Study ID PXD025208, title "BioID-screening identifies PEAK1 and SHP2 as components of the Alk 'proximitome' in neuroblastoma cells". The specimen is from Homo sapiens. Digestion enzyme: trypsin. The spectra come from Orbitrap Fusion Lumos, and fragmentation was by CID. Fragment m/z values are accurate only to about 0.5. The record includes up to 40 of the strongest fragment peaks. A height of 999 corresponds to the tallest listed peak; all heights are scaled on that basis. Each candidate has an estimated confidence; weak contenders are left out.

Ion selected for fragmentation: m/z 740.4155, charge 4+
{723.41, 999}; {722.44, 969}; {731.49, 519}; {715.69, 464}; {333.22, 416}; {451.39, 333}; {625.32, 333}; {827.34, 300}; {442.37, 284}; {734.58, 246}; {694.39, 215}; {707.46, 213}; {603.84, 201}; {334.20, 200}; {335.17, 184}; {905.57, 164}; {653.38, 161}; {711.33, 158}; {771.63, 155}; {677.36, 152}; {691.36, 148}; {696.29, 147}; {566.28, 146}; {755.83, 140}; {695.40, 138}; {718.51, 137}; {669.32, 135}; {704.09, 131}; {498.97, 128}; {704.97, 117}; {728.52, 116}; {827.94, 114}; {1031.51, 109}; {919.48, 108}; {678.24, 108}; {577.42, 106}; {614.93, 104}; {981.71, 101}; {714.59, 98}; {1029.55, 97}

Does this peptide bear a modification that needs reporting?
Yes, the peptide has a TMTpro tag on the N-terminus, a TMTpro tag on K17 and a TMTpro tag on K18.

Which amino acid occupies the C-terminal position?
Lysine (K)

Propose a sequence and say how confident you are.
(tmtpro)-FQNPQTEGVNAVEDEIK(tmtpro)K(tmtpro) (99%)

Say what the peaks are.
442.37 is y2 2+ | 451.39 is y1 | 498.97 is y3 2+ | 653.38 is b9 2+ | 677.36 is b3-NH3 | 694.39 is b3 | 723.41 is y14 3+ | 827.34 is y9 2+ | 905.57 is y11 2+ | 919.48 is b5 | 1029.55 is b16-H2O 2+